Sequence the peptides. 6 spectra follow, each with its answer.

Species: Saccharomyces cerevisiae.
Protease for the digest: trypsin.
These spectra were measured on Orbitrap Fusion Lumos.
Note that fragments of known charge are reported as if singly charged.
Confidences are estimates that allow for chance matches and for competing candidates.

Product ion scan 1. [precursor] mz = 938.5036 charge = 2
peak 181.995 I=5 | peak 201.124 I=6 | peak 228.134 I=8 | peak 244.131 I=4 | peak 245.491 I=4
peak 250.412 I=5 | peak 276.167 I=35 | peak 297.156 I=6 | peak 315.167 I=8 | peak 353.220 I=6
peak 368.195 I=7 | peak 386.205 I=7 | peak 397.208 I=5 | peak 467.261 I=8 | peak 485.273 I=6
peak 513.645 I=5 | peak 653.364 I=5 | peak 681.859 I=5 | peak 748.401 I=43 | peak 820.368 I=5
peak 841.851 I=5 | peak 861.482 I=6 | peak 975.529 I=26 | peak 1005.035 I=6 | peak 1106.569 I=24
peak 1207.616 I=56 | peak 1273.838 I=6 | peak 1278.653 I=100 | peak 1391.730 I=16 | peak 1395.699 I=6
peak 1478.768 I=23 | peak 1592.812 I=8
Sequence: VAINSIATMNLPLFDTR
Conf.: 99%
Alternative assignments: none
Fragment ions:
1278.653  y11
1207.616  y10
748.401  y6
276.167  y2
975.529  y8
1106.569  y9
1478.768  y13
1391.730  y12
228.134  int. IN
1592.812  y14
467.261  b5-H2O
315.167  int. INS
386.205  int. AINS
297.156  int. INS-H2O
861.482  y7
485.273  b5
201.124  int. SI

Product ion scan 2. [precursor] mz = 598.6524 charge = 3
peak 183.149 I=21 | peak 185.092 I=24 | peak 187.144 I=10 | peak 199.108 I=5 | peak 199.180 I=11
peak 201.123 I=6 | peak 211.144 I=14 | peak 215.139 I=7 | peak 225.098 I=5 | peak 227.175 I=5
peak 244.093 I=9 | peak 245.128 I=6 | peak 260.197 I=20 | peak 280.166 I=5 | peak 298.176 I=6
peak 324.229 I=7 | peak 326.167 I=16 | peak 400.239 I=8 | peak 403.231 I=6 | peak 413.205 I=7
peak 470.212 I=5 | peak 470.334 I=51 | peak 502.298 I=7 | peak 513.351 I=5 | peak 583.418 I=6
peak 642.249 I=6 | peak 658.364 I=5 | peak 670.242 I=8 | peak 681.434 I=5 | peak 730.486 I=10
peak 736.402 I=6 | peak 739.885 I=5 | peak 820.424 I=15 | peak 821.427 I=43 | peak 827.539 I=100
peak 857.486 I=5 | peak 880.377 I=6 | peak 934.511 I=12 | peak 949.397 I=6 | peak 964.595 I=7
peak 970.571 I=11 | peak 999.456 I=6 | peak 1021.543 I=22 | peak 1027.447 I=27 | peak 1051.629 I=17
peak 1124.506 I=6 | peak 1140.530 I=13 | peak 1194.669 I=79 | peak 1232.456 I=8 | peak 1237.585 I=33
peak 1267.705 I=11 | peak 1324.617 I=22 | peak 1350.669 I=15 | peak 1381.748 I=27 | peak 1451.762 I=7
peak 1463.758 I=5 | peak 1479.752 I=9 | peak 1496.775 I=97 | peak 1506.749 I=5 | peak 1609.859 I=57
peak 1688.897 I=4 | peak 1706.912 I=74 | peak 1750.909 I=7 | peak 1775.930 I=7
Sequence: SPIDNSESHPFIPLLK
Conf.: 99%
Alternative assignments: none
Fragment ions:
827.539  y7
1496.775  y13
1706.912  y15
1609.859  y14
470.334  y4
1381.748  y12
185.092  b2
1324.617  b12
183.149  int. PI-CO
260.197  y2
1051.629  y9
211.144  int. PI
199.180  int. LL-CO
1267.705  y11
730.486  y6
187.144  y3²⁺
1479.752  y13-NH3
413.205  b4
964.595  y8
324.229  int. IPL
949.397  b9-H2O
245.128  int. PF
298.176  b3
583.418  y5
280.166  b3-H2O
681.434  int. PFIPLL
227.175  int. LL
739.885  y13-H2O²⁺
225.098  int. SH
1688.897  y15-H2O

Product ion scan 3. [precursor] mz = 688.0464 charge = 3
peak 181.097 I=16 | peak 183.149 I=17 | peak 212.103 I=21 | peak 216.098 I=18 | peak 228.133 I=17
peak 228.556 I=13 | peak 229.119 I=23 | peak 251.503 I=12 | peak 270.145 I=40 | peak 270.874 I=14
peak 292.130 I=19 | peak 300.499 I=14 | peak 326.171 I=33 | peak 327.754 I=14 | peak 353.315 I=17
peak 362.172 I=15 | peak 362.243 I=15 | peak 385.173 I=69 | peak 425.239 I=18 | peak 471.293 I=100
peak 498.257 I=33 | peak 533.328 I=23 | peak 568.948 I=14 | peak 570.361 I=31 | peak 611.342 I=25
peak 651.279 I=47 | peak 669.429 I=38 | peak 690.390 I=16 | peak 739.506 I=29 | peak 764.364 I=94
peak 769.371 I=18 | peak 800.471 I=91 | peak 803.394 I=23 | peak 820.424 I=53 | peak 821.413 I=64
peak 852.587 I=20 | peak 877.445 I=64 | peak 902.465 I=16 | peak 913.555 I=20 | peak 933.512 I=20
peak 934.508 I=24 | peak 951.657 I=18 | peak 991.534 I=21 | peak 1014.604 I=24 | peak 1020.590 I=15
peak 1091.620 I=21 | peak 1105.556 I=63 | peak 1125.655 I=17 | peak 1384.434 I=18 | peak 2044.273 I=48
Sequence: YQTVDTLVQTLMVVPGGLK
Conf.: 90%
Alternative assignments: none
Fragment ions:
471.293  y5
800.471  y8
821.413  b7
669.429  y7
570.361  y6
1014.604  y10
803.394  b7-H2O
212.103  int. PGG
913.555  y9
292.130  b2
228.133  int. GGL
902.465  b8-H2O

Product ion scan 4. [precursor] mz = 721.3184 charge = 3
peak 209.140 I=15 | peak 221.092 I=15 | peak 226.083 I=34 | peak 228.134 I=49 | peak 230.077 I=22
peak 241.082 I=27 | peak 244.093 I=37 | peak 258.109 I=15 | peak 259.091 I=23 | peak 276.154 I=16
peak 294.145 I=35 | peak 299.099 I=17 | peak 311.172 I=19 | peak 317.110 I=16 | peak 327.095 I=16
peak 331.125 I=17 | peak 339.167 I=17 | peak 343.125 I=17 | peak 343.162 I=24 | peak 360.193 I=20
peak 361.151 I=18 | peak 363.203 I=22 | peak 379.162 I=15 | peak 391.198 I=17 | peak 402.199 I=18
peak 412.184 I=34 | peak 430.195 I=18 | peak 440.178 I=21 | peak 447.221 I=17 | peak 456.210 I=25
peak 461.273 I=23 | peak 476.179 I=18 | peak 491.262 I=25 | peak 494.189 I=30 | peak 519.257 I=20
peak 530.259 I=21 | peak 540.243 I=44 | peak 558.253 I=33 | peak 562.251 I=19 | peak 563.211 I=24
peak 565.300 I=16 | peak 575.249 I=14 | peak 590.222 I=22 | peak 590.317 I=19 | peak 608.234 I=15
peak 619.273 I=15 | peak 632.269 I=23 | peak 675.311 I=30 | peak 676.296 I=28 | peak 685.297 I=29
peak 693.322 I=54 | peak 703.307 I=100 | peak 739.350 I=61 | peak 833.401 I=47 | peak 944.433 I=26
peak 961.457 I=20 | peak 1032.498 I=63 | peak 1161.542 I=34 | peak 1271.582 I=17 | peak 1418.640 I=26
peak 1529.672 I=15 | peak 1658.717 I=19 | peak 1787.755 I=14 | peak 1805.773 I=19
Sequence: ENLEEEEQEAQNEEGKEK
Conf.: 99%
Alternative assignments: none
Fragment ions:
1032.498  y9
833.401  y7
244.093  b2
1161.542  y10
226.083  b2-H2O
944.433  y8-NH3
1418.640  y12
461.273  y4
961.457  y8
590.317  y5
1658.717  y14-H2O
1805.773  y15
339.167  b3-H2O
1271.582  y11-H2O
276.154  y2
1529.672  y13-H2O
1787.755  y15-H2O

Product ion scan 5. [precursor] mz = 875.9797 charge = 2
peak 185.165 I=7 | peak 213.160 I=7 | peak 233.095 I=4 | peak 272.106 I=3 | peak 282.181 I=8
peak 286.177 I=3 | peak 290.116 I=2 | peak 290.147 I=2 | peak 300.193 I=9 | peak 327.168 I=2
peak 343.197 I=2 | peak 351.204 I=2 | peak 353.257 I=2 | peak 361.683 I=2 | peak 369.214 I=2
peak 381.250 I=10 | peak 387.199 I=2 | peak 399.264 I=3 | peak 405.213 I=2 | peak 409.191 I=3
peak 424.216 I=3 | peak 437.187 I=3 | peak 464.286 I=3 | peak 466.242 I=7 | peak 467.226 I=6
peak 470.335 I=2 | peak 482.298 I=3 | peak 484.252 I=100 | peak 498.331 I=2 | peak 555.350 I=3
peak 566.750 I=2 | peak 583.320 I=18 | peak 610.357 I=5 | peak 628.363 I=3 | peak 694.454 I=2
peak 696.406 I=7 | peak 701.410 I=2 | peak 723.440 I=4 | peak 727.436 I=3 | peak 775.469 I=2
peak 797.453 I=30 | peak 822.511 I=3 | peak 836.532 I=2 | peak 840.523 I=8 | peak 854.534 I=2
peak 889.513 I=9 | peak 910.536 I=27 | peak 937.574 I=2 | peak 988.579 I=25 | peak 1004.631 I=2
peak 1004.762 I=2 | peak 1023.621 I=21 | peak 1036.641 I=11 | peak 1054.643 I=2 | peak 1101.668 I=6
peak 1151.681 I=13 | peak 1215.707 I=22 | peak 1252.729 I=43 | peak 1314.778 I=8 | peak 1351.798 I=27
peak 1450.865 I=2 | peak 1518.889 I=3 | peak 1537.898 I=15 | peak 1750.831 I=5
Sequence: MTGFVNIVNSTLSVLR
Conf.: 99%
Alternative assignments: none
Fragment ions:
988.579  y9
1215.707  y11
889.513  y8
1314.778  y12
1101.668  y10
233.095  b2
409.191  a4
437.187  b4
272.106  b3-H2O
775.469  y7
290.116  b3

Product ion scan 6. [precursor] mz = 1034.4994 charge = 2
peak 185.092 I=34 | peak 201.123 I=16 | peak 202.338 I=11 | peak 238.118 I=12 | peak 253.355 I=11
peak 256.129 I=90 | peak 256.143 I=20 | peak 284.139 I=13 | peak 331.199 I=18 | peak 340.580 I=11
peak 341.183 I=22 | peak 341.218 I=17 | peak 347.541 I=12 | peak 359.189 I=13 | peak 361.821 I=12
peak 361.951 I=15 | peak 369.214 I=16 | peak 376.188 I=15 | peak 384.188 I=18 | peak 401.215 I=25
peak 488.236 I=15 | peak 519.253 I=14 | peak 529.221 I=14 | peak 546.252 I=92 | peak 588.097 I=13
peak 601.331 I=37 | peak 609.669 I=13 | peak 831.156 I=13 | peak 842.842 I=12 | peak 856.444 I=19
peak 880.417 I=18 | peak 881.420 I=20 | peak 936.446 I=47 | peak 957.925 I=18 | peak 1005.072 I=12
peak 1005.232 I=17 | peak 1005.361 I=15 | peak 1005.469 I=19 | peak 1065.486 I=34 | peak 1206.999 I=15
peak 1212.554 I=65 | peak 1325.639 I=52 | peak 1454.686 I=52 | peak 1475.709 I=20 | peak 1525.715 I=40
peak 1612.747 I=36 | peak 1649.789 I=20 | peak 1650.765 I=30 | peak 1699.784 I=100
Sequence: SPAISSAELFEGYDSLPER
Conf.: 99%
Alternative assignments: none
Fragment ions:
1699.784  y15
256.129  b3
1212.554  y10
1325.639  y11
1454.686  y12
936.446  y8
1525.715  y13
601.331  y5
1612.747  y14
185.092  b2
1065.486  y9
401.215  y3
856.444  b9
384.188  y3-NH3
341.218  a4
201.123  int. IS
369.214  b4
238.118  b3-H2O